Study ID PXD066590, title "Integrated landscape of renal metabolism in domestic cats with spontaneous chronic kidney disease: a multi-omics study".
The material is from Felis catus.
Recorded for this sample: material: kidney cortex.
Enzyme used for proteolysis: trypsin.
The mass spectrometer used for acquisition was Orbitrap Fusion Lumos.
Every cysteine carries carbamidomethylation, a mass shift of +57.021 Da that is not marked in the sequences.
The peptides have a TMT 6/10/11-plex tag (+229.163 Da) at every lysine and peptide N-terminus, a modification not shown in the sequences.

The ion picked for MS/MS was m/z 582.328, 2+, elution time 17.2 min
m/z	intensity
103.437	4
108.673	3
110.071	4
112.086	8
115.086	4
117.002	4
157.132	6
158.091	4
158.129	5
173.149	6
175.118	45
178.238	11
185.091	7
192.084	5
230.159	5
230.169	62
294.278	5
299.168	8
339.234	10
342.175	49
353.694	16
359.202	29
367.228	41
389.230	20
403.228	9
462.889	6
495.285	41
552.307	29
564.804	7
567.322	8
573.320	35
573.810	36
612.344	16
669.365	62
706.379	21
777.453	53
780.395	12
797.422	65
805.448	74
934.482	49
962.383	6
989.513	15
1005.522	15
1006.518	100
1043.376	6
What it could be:
1. HQGPGVPSR	99%
Modifications: only the fixed ones | Calculated monoisotopic mass: 1162.6410 Da | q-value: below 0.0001 | Observed mass: 1162.641 Da
Assigned peaks:
103.437	4	n/a
108.673	3	n/a
110.071	4	immonium H
112.086	8	immonium R-NH3
115.086	4	n/a
117.002	4	n/a
157.132	6	n/a
158.091	4	y1-NH3
158.129	5	n/a
173.149	6	n/a
175.118	45	y1
178.238	11	n/a
185.091	7	int(PS)
192.084	5	n/a
230.159	5	n/a
230.169	62	whole tag
294.278	5	n/a
299.168	8	n/a
339.234	10	a1
342.175	49	y3-NH3
353.694	16	b5++
359.202	29	y3
367.228	41	b1
389.230	20	n/a
403.228	9	b6++
462.889	6	n/a
495.285	41	b2
552.307	29	b3
564.804	7	n/a
567.322	8	n/a
573.320	35	parent-H2O++
573.810	36	parent-NH3++
612.344	16	y6
669.365	62	y7
706.379	21	b5
777.453	53	a6
780.395	12	y8-NH3
797.422	65	y8
805.448	74	b6
934.482	49	n/a
962.383	6	n/a
989.513	15	n/a
1005.522	15	n/a
1006.518	100	n/a
1043.376	6	n/a